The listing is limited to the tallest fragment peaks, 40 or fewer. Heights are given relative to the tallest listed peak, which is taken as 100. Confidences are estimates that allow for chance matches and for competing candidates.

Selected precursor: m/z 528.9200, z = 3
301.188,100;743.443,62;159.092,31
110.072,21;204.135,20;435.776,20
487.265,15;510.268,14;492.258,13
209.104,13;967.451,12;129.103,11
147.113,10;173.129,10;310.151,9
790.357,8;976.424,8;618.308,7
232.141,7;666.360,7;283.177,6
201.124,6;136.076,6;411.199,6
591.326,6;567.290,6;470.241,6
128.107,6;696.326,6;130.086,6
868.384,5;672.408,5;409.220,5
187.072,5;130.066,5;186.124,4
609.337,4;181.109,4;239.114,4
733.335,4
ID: VTAHTVGEGDMWPGK, very high
PTMs: none
Elemental formula: C69H105N19O22S
Calculated mass: 1583.7402 Da
Precursor mass error: -1.3 ppm
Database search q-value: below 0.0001
Protein: Mitochondrial chaperone BCS1 (FUG_LOCUS18533, A0A4E9D1F7)
Taxon: Gibberella zeae
Precursor neutral mass: 1583.738 Da
Order taken from the database: V1-T2, A3-H4
Annotated peaks:
301.188,100 y3;743.443,62 n/a;159.092,31 imm W
110.072,21 imm H;204.135,20 y2;435.776,20 n/a
487.265,15 y4;510.268,14 b5;492.258,13 b5-H2O
209.104,13 AH internal;967.451,12 b10;129.103,11 y1-H2O
147.113,10 y1;173.129,10 a2;310.151,9 TAH internal
790.357,8 y7;976.424,8 y9;618.308,7 y5
232.141,7 n/a;666.360,7 b7;283.177,6 y3-H2O
201.124,6 b2;136.076,6 n/a;411.199,6 TAHT internal
591.326,6 b6-H2O;567.290,6 n/a;470.241,6 y4-NH3
128.107,6 n/a;696.326,6 n/a;130.086,6 y1-NH3
868.384,5 n/a;672.408,5 n/a;409.220,5 b4
187.072,5 GE internal;130.066,5 n/a;186.124,4 y2-H2O
609.337,4 b6;181.109,4 AH-CO internal;239.114,4 HT internal
733.335,4 y6

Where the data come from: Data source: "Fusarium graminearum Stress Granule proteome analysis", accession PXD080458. Organism: Fusarium graminearum. Sample details: extract: stress granule-enriched fraction. Proteins were proteolysed with trypsin. Mass spectrometer: Q Exactive.